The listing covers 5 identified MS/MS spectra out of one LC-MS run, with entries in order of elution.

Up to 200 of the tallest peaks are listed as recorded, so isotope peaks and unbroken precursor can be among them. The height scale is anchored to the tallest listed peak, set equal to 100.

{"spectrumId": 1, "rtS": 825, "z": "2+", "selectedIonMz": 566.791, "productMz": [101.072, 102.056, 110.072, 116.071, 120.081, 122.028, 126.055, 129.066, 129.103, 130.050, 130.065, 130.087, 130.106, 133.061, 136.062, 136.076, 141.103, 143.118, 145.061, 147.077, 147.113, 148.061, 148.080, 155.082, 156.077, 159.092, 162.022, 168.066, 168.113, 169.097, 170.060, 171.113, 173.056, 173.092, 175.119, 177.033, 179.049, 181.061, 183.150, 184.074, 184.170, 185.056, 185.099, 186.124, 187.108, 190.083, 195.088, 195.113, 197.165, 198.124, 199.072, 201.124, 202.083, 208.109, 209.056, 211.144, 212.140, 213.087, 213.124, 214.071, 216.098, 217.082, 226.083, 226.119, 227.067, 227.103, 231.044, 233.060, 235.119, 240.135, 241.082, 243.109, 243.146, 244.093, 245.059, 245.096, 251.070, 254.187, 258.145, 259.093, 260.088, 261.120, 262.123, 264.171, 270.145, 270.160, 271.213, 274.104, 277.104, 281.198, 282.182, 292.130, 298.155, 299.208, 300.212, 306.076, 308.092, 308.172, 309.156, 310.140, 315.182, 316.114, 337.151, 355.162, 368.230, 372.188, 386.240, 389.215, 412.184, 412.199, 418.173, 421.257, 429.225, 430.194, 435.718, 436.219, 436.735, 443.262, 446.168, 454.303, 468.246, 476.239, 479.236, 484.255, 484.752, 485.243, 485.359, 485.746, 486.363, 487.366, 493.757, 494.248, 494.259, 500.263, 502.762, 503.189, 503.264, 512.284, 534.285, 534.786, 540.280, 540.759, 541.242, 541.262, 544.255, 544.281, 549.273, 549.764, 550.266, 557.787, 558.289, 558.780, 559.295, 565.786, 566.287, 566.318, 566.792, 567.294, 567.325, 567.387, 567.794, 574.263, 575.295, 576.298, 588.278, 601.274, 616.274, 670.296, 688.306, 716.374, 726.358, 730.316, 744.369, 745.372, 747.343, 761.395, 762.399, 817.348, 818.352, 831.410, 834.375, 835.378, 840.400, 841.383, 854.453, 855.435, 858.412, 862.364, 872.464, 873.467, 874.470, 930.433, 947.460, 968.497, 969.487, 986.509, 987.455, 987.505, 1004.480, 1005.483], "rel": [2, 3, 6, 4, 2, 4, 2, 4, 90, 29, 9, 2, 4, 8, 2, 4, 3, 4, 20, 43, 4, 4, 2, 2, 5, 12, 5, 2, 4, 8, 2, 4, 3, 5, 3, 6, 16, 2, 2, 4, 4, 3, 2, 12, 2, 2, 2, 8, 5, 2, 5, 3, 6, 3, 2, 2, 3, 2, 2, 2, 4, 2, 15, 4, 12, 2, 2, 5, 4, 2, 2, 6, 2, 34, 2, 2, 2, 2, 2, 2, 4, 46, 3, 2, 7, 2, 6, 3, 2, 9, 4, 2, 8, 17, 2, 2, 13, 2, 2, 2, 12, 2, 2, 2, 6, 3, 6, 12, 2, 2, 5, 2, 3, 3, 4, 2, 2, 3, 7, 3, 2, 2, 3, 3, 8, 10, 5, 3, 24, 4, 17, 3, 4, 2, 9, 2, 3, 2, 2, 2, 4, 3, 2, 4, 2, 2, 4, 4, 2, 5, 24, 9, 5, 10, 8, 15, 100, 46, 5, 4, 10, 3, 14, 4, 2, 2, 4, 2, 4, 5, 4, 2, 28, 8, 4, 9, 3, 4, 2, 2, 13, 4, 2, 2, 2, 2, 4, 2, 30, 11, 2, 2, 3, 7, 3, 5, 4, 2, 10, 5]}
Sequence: KGISGDWKNQ
ID confidence: 99%
Molecular formula: C49H77N15O16
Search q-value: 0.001
Protein's organism: Mus musculus
Neutral mass: 1131.567 Da
Explained peaks: 101.072 is immonium Q, 129.066 is y1-H2O, 130.050 is y1-NH3, 143.118 is internal GI-CO, 145.061 is internal SG, 147.077 is y1, 148.080 is y1 M+1, 159.092 is immonium W, 168.113 is b2-H2O, 169.097 is b2-NH3, 171.113 is internal GI, 173.056 is internal GD, 186.124 is b2, 201.124 is internal IS, 240.135 is internal GIS-H2O, 243.109 is y2-H2O, 243.146 is internal KN, 244.093 is y2-NH3, 245.096 is y2-NH3 M+1, 258.145 is internal GIS, 260.088 is internal SGD, 261.120 is y2, 262.123 is y2 M+1, 271.213 is a3, 281.198 is b3-H2O, 282.182 is b3-NH3, 299.208 is b3, 300.212 is b3 M+1, 315.182 is internal WK, 337.151 is y5-NH3++, 368.230 is b4-H2O, 372.188 is y3-NH3, 386.240 is b4, 389.215 is y3, 429.225 is internal WKN, 436.735 is b8++, 443.262 is b5, 446.168 is internal SGDW, 484.752 is b9-H2O++, 485.243 is b9-NH3++, 485.746 is b9-NH3++ M+1, 493.757 is b9++, 494.259 is b9++ M+1, 540.280 is b6-H2O, 541.262 is b6-NH3, 544.255 is internal DWKN, 557.787 is precursor-H2O++, 558.289 is b6, 559.295 is b6 M+1, 566.792 is precursor++, 567.294 is precursor++ M+1, 567.794 is precursor++ M+2, 575.295 is y4, 576.298 is y4 M+1, 716.374 is a7, 726.358 is b7-H2O, 730.316 is y6-NH3, 744.369 is b7, 745.372 is b7 M+1, 747.343 is y6, 817.348 is y7-NH3, 818.352 is y7-NH3 M+1, 834.375 is y7, 835.378 is y7 M+1, 854.453 is b8-H2O, 855.435 is b8-NH3, 872.464 is b8, 873.467 is b8 M+1, 874.470 is b8 M+2, 930.433 is y8-NH3, 947.460 is y8, 968.497 is b9-H2O, 969.487 is b9-NH3, 986.509 is b9, 987.455 is y9-NH3, 987.505 is b9 M+1, 1004.480 is y9, 1005.483 is y9 M+1

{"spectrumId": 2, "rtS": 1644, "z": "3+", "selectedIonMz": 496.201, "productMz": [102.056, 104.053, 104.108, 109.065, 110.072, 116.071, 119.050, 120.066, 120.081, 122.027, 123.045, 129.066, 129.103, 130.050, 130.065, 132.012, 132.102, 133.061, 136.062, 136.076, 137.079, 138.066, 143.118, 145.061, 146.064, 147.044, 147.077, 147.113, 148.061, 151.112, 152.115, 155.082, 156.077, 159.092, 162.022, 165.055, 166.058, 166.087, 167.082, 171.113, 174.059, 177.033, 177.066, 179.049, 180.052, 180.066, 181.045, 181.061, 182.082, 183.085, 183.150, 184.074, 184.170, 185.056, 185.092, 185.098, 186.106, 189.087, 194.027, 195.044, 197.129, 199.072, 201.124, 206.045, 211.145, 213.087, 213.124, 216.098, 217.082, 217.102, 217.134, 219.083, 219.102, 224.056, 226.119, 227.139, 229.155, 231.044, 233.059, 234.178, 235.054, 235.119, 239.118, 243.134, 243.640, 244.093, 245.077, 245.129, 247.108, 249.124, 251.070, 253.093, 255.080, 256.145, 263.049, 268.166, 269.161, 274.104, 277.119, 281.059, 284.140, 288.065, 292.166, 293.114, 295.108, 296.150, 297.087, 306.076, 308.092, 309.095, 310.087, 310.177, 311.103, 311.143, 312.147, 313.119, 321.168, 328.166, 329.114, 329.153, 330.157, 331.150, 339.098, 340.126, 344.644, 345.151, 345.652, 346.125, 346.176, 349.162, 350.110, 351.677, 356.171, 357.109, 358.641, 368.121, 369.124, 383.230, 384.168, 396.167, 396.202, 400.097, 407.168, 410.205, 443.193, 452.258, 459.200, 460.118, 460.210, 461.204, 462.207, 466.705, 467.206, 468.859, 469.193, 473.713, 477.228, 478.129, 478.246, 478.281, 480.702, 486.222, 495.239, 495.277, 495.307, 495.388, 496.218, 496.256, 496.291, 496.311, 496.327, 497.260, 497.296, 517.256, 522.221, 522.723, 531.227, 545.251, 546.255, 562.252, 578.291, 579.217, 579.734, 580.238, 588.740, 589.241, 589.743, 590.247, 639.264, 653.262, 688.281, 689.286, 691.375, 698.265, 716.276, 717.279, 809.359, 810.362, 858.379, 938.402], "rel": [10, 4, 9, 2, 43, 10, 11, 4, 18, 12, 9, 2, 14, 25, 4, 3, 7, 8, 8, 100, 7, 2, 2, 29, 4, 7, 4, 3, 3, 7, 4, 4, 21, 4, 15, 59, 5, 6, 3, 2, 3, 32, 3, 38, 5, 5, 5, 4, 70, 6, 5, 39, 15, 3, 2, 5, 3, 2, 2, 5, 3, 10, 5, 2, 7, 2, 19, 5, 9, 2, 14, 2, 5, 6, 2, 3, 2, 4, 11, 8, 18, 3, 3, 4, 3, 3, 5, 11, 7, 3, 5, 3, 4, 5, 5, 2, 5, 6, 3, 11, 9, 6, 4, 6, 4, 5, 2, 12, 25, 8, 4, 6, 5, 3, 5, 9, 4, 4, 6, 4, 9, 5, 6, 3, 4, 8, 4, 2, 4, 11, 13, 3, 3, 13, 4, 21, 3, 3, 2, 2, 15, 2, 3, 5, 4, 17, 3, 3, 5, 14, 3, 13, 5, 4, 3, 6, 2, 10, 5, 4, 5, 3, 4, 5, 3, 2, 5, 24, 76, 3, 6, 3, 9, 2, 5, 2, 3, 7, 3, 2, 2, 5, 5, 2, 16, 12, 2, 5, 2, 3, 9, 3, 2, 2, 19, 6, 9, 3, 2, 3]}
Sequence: DDHPNHPFTDEY
ID confidence: 99%
Molecular formula: C65H83N17O24
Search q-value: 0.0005
Protein's organism: Mus musculus
Neutral mass: 1485.581 Da
Explained peaks: 102.056 is immonium E, 110.072 is immonium H, 120.081 is immonium F, 136.076 is immonium Y, 137.079 is immonium Y M+1, 182.082 is y1, 183.085 is y1 M+1, 293.114 is y2-H2O, 328.166 is internal PFT-H2O, 340.126 is a3, 346.125 is internal TDE, 346.176 is internal PFT, 349.162 is internal HPN, 350.110 is b3-H2O, 358.641 is b6++, 368.121 is b3, 369.124 is b3 M+1, 407.168 is b7++, 461.204 is internal PFTD, 462.207 is internal PFTD M+1, 480.702 is b8++, 486.222 is internal HPNH, 522.221 is b9-H2O++, 522.723 is b9-H2O++ M+1, 531.227 is b9++, 579.217 is b5, 579.734 is b10-H2O++, 580.238 is b10-H2O++ M+1, 588.740 is b10++, 589.241 is b10++ M+1, 589.743 is b10++ M+2, 590.247 is internal PFTDE, 653.262 is b11++, 688.281 is a6, 689.286 is a6 M+1, 698.265 is b6-H2O, 716.276 is b6, 717.279 is b6 M+1

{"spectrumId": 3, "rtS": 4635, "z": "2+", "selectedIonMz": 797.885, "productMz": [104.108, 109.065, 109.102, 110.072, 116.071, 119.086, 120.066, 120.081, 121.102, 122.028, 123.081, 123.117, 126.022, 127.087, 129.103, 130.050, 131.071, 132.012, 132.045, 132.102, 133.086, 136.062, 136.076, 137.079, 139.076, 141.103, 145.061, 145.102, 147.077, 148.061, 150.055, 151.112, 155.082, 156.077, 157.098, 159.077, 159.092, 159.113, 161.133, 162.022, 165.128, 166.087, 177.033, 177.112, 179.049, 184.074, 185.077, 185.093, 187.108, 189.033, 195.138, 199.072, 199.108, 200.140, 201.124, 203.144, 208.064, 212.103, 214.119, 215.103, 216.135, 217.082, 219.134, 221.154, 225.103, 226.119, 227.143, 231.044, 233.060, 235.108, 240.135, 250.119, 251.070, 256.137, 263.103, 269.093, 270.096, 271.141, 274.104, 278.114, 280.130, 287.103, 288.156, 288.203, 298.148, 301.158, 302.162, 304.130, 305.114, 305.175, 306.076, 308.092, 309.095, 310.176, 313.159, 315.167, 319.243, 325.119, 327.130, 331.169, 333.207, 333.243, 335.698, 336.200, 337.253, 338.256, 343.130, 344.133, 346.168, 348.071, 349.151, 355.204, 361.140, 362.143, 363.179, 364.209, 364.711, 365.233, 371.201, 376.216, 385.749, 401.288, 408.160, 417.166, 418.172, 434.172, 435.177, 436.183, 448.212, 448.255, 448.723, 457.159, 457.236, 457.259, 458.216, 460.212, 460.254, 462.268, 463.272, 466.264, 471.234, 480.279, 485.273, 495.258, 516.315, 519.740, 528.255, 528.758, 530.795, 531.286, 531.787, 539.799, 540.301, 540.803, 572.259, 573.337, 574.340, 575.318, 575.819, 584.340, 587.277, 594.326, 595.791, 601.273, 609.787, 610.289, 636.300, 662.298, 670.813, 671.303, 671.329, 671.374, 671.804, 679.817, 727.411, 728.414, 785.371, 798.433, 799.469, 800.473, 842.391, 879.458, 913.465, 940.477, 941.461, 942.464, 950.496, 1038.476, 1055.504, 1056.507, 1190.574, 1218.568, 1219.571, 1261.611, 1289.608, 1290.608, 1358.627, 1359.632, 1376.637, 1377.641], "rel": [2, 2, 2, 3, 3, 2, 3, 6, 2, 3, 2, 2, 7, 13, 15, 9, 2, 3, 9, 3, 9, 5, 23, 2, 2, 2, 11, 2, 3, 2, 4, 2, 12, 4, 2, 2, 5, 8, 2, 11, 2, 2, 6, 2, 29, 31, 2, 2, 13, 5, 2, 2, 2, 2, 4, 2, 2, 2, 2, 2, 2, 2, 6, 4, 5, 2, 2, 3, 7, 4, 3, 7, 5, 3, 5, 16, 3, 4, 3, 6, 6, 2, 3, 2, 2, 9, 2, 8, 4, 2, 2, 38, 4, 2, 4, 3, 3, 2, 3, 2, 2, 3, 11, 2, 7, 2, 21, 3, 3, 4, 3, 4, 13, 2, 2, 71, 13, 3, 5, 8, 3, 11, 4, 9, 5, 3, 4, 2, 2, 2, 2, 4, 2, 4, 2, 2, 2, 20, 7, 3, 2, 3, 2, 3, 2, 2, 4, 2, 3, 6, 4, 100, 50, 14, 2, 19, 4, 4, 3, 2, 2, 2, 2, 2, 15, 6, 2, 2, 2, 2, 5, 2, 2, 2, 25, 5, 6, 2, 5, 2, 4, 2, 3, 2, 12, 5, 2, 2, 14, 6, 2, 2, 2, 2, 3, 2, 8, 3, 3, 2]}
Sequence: DWRNVNGVNYASVT
ID confidence: 90%
Molecular formula: C69H103N21O23
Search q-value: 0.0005
Protein's organism: Mus musculus
Neutral mass: 1593.755 Da
Explained peaks: 120.066 is y1, 136.076 is immonium Y, 137.079 is immonium Y M+1, 159.092 is immonium W, 201.124 is y2-H2O, 219.134 is y2, 288.156 is y3-H2O, 458.216 is b3, 471.234 is b8++, 519.740 is b9-NH3++, 528.255 is b9++, 528.758 is b9++ M+1, 572.259 is b4, 601.273 is b10-NH3++, 609.787 is b10++, 610.289 is b10++ M+1, 636.300 is y6-H2O, 671.329 is b5, 679.817 is b12-H2O++, 785.371 is b6, 842.391 is b7, 913.465 is a8, 941.461 is b8, 942.464 is b8 M+1, 1038.476 is b9-NH3, 1055.504 is b9, 1056.507 is b9 M+1, 1190.574 is a10, 1218.568 is b10, 1219.571 is b10 M+1, 1261.611 is a11, 1289.608 is b11, 1290.608 is b11 M+1, 1358.627 is b12-H2O, 1359.632 is b12-H2O M+1, 1376.637 is b12, 1377.641 is b12 M+1

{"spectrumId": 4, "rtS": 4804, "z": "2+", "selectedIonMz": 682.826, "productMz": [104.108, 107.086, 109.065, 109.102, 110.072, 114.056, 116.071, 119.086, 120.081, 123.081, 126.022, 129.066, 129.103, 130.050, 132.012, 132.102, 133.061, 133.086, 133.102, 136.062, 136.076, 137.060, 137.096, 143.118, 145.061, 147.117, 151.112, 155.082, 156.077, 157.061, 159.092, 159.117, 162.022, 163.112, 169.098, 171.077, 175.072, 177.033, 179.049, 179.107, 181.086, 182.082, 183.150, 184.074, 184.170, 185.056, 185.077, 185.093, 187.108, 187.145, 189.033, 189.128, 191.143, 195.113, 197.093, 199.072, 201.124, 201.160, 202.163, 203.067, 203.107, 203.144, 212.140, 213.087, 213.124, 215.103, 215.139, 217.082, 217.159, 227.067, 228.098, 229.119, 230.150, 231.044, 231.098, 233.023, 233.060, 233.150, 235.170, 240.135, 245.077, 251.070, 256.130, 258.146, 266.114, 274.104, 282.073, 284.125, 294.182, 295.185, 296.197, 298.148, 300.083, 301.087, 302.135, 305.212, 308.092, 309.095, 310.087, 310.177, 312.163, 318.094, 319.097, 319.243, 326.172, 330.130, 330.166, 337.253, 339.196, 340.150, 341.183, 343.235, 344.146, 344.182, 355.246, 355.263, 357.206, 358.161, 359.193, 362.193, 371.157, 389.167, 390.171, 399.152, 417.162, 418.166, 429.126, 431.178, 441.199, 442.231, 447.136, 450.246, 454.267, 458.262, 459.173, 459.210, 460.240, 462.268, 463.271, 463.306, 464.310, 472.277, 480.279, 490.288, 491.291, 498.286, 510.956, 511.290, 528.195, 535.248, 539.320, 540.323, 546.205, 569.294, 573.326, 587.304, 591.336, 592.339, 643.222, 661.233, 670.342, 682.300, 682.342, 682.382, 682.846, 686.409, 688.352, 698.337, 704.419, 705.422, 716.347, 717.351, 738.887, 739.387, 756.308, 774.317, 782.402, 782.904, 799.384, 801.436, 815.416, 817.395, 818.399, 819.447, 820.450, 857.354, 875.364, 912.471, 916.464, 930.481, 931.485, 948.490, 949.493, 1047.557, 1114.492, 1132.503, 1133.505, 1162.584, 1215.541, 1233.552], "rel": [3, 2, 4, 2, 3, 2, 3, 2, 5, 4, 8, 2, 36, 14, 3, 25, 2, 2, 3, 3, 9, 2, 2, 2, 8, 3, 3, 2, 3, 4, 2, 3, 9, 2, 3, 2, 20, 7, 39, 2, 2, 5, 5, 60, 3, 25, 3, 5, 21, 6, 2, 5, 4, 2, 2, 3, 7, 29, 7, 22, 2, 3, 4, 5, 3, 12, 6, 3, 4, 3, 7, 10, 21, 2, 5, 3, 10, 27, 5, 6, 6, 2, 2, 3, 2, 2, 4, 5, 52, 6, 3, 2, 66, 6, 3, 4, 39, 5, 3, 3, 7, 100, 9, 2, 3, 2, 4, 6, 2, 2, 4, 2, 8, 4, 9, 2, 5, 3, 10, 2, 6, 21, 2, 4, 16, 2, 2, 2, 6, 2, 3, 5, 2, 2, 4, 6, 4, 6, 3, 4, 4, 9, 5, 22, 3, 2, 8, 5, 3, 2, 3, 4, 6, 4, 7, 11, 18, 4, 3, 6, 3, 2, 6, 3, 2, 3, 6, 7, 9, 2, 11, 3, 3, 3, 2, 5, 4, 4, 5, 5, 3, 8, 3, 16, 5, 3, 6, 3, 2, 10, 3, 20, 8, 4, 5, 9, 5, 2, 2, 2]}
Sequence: DSDVEDLTKETL
ID confidence: 99%
Molecular formula: C56H93N13O26
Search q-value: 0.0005
Protein's organism: Mus musculus
Neutral mass: 1363.637 Da
Explained peaks: 132.102 is y1, 175.072 is a2, 185.056 is b2-H2O, 187.108 is internal DV-CO, 201.124 is internal VE-CO, 203.067 is b2, 212.140 is internal TK-H2O, 213.087 is internal ET-H2O, 215.103 is internal DV, 215.139 is y2-H2O, 217.082 is internal ED-CO, 227.067 is internal ED-H2O, 229.119 is internal VE, 230.150 is internal TK, 231.098 is internal ET, 233.150 is y2, 240.135 is internal KE-H2O, 245.077 is internal ED, 258.146 is internal KE, 284.125 is internal SDV-H2O, 300.083 is b3-H2O, 301.087 is b3-H2O M+1, 302.135 is internal SDV, 318.094 is b3, 319.097 is b3 M+1, 330.166 is internal DLT, 340.150 is internal EDL-H2O, 341.183 is internal TKE-H2O, 343.235 is internal LTK, 344.146 is internal DVE, 344.182 is y3-H2O, 358.161 is internal EDL, 359.193 is internal TKE, 362.193 is y3, 389.167 is a4, 390.171 is a4 M+1, 399.152 is b4-H2O, 417.162 is b4, 418.166 is b4 M+1, 431.178 is internal SDVE, 458.262 is internal DLTK, 459.173 is internal DVED, 459.210 is internal EDLT, 460.240 is internal TKET, 472.277 is y4-H2O, 490.288 is y4, 491.291 is y4 M+1, 528.195 is b5-H2O, 546.205 is b5, 573.326 is y5-H2O, 591.336 is y5, 592.339 is y5 M+1, 643.222 is b6-H2O, 661.233 is b6, 686.409 is y6-H2O, 704.419 is y6, 705.422 is y6 M+1, 756.308 is b7-H2O, 774.317 is b7, 801.436 is y7-H2O, 819.447 is y7, 820.450 is y7 M+1, 857.354 is b8-H2O, 875.364 is b8, 930.481 is y8-H2O, 931.485 is y8-H2O M+1, 948.490 is y8, 949.493 is y8 M+1, 1047.557 is y9, 1114.492 is b10-H2O, 1132.503 is b10, 1133.505 is b10 M+1, 1162.584 is y10, 1215.541 is b11-H2O, 1233.552 is b11

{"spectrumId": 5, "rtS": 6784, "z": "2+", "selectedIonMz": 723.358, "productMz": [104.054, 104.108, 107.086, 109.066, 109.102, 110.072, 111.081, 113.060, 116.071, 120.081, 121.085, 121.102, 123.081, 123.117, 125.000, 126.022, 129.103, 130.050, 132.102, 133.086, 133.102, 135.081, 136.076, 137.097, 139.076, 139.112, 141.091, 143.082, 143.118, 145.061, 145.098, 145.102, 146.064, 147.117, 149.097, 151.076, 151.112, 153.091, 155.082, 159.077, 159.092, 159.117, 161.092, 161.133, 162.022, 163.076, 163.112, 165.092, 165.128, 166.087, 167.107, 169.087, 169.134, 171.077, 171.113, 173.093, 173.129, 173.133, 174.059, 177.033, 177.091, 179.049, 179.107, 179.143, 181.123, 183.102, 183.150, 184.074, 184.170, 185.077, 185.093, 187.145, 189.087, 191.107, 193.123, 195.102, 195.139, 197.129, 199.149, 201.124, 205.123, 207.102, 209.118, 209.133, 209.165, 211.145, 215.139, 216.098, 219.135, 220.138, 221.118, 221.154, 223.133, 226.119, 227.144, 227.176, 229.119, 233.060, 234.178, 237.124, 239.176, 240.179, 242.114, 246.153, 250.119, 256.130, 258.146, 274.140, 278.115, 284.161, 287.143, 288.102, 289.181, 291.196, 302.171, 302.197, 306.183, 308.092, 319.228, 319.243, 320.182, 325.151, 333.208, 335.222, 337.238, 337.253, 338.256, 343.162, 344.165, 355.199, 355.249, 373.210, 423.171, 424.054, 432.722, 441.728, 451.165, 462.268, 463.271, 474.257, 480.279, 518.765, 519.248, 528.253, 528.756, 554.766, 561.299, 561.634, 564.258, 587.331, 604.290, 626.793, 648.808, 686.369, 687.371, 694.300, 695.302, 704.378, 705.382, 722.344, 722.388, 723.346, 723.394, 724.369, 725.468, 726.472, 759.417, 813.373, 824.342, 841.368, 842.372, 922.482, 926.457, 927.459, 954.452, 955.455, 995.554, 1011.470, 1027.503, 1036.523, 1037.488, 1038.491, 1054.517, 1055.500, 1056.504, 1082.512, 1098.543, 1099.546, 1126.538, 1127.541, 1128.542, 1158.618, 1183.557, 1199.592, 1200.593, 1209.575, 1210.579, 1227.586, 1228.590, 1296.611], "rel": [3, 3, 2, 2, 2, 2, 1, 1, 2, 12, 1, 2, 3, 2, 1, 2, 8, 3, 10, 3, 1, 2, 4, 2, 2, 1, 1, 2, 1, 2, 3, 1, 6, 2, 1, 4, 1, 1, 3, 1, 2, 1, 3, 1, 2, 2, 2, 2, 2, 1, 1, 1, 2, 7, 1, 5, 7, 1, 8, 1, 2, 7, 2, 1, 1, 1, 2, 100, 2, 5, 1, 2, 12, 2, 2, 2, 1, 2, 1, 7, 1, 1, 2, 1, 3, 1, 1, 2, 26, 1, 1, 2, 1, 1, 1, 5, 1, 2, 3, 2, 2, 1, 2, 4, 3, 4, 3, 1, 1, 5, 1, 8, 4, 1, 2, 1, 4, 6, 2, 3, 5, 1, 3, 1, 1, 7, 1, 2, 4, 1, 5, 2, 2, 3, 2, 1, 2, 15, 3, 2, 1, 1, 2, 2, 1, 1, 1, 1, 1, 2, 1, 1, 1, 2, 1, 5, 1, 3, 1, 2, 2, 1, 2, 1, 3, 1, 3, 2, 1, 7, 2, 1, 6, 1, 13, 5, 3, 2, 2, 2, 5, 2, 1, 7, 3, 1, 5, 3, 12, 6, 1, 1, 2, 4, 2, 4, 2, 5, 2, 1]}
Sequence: [Acetyl]-MNYSRFLTATSL
ID confidence: 99%
Molecular formula: C64H100N16O20S
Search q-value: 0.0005
Protein's organism: Mus musculus
Neutral mass: 1444.701 Da
Explained peaks: 104.054 is immonium M, 120.081 is immonium F, 121.085 is immonium F M+1, 132.102 is y1, 136.076 is immonium Y, 146.064 is a1, 174.059 is b1, 201.124 is y2-H2O, 219.135 is y2, 220.138 is y2 M+1, 256.130 is internal TAT-H2O, 274.140 is internal TAT, 288.102 is b2, 302.171 is y3-H2O, 320.182 is y3, 373.210 is y4-H2O, 423.171 is a3, 451.165 is b3, 474.257 is y5-H2O, 519.248 is b8-H2O++, 528.253 is b8++, 528.756 is b8++ M+1, 554.766 is b9-H2O++, 648.808 is b11-H2O++, 694.300 is b5, 695.302 is b5 M+1, 813.373 is a6, 824.342 is b6-NH3, 841.368 is b6, 842.372 is b6 M+1, 926.457 is a7, 927.459 is a7 M+1, 954.452 is b7, 955.455 is b7 M+1, 995.554 is y9, 1027.503 is a8, 1037.488 is b8-H2O, 1038.491 is b8-H2O M+1, 1055.500 is b8, 1056.504 is b8 M+1, 1098.543 is a9, 1099.546 is a9 M+1, 1126.538 is b9, 1127.541 is b9 M+1, 1128.542 is b9 M+2, 1158.618 is y10, 1199.592 is a10, 1200.593 is a10 M+1, 1209.575 is b10-H2O, 1210.579 is b10-H2O M+1, 1227.586 is b10, 1228.590 is b10 M+1, 1296.611 is b11-H2O

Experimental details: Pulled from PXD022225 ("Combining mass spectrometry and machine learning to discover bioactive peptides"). Sample origin: Mus musculus. Conditions of this sample: material: liver; strain: C57BL/KS; genotype: Lepr db/+; health: lean control; time: age 15 weeks. The peptides were analyzed without enzymatic digestion. The data were collected using HCD fragmentation.